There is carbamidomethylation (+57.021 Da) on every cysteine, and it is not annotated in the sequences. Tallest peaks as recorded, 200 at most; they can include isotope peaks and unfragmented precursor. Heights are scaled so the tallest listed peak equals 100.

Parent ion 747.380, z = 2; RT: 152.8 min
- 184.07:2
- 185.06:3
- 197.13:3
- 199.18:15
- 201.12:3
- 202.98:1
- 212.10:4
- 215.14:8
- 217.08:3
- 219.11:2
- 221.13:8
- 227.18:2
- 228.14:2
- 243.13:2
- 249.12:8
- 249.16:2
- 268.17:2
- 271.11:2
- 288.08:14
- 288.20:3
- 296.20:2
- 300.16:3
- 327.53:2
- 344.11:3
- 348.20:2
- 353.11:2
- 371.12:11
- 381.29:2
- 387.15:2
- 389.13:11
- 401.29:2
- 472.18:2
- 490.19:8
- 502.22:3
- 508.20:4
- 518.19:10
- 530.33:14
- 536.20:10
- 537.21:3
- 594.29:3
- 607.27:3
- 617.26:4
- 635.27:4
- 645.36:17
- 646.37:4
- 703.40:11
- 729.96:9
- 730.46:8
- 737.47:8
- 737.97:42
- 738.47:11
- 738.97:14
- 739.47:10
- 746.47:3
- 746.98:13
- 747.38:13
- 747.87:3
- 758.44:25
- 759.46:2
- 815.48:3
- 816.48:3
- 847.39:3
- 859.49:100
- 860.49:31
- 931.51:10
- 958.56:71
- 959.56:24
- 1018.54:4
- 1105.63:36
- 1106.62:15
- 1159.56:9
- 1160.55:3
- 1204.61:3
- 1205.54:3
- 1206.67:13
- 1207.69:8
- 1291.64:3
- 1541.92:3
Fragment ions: internal-TL-H2O at 197.13; internal-IL-CO at 199.18; internal-VT at 201.12; internal-TL at 215.14; internal-DT at 217.08; internal-TF-CO at 221.13; internal-IL at 227.18; internal-TF at 249.12; b3 at 288.08; y2 at 288.20; b4-H2O at 371.12; b4 at 389.13; y3 at 401.29; a5 at 508.20; b5-H2O at 518.19; y4 at 530.33; b5 at 536.20; b5 iso1 at 537.21; a6 at 607.27; b6-H2O at 617.26; b6 at 635.27; y5 at 645.36; parent++ at 747.38; parent++ iso1 at 747.87; y6 at 758.44; y7 at 859.49; y7 iso1 at 860.49; y8 at 958.56; y8 iso1 at 959.56; y9 at 1105.63; y10 at 1206.67
Peptide: GN[Deamidated]DTFVTLDEILR
Certainty: 0.99
Mods: deamidation on N2 | Molecular formula: C65H104N16O24 | Calculated monoisotopic mass: 1492.7409 Da | Source protein: Double-strand break repair protein MRE11 (MRE11, P49959) | Species: Homo sapiens | Observed mass: 1492.745 Da | Residues the ladder does not order: G1-D3, L12-R13
Probably mixed in: EIAIDVPNVSWSDIGGLESIK, charge 3, m/z 748.06; its peaks: b2 at 243.13; y6 at 646.37; y7 at 703.40; y8 at 816.48; y9 at 931.51; y10 at 1018.54

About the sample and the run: The sample comes from Homo sapiens. The sample: run type: fraction series; material: cell lysate tryptic digest; method: 2D SCX-RP UHPLC-MS/MS, long gradients; fraction: SCX 10 mM salt step. The sample was digested using trypsin. Ions fragmented via HCD.